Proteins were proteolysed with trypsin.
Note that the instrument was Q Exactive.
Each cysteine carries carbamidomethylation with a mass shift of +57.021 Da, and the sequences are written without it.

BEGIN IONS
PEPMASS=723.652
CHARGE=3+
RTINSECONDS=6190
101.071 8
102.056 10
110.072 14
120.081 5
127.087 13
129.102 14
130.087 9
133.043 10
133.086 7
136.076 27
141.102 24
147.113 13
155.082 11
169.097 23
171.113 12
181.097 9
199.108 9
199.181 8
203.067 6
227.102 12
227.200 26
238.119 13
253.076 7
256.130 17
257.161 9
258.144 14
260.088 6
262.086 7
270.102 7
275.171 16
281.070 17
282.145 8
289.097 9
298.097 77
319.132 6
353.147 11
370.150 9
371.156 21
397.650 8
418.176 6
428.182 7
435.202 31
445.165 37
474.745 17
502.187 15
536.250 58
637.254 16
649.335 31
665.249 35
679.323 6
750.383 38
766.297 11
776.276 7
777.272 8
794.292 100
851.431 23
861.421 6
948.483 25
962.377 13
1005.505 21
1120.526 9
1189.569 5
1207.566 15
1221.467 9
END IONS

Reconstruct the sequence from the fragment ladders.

Neutral precursor mass: 2167.934 Da, from m/z 723.652 at charge 3+.

Here is the y series, read from the C-terminus and starting from water plus a proton (19.018):
y1 147.113: +128.095 = K
y2 275.171: +128.058 = Q
y3 435.202: +160.031 = C(+57.02)
y4 536.250: +101.048 = T
y5 649.335: +113.085 = L/I
y6 750.383: +101.048 = T
y7 851.431: +101.048 = T
y8 948.483: +97.052 = P
y9 1005.505: +57.022 = G
y10 1120.526: +115.021 = D
y11 1207.566: +87.040 = S
What is left from the last y ion to MH+: 961.38 = residues left unassigned

Reading the b ions from the N-terminus, with a proton (1.007) as the start:
b2 298.097: +297.090 = a mass that would fit C(+57.02) + H
b3 445.165: +147.068 = F
b4 502.187: +57.022 = G
b5 665.249: +163.062 = Y
b6 794.292: +129.043 = E
b8 962.377: +168.085 = a mass that would fit A + P
b ion 1221.467: +259.090 = a mass that would fit C(+57.02) + V, or M + Q

These steps get as far as [297.090 Da]FGYE[168.085 Da]SDGPTTLTCQK, leaving the gaps open. Any L could be I.

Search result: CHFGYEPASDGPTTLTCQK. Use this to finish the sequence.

297.090 Da is C(+57.02)H, whose residues add up to 297.090.
168.085 Da is PA, whose residues add up to 168.090.
Whole peptide: calculated 2167.930 Da, measured 2167.934.

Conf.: firm
Annotation: y1 (147.113) | y2 (275.171) | y3 (435.202) | y4 (536.250) | y5 (649.335) | y6 (750.383) | y7 (851.431) | y8 (948.483) | y8++ (474.745) | y9 (1005.505) | y10 (1120.526) | y11 (1207.566) | b2 (298.097) | b3 (445.165) | b4 (502.187) | b5 (665.249) | b6 (794.292) | b6++ (397.650) | b8 (962.377) | b11 (1221.467) | y1-H2O (129.102) | y1-NH3 (130.087) | y2-H2O (257.161) | y2-NH3 (258.144) | y3-NH3 (418.176) | y13-H2O++ (679.323) | b6-H2O (776.276) | a1 (133.043) | a2 (270.102) | a5 (637.254) | a6 (766.297) | internal GP-CO (127.087) | internal PA-CO (141.102) | internal GP (155.082) | internal PA (169.097) | internal PT-CO (171.113) | internal PT-H2O (181.097) | internal PT (199.108) | internal SD (203.067) | internal EP (227.102) | internal PAS-H2O (238.119) | internal PAS (256.130) | internal SDG (260.088) | internal TC (262.086) | internal CQ (289.097) | internal PASD (371.156) | immonium Q (101.071) | immonium E (102.056) | immonium H (110.072) | immonium F (120.081) | immonium Y (136.076)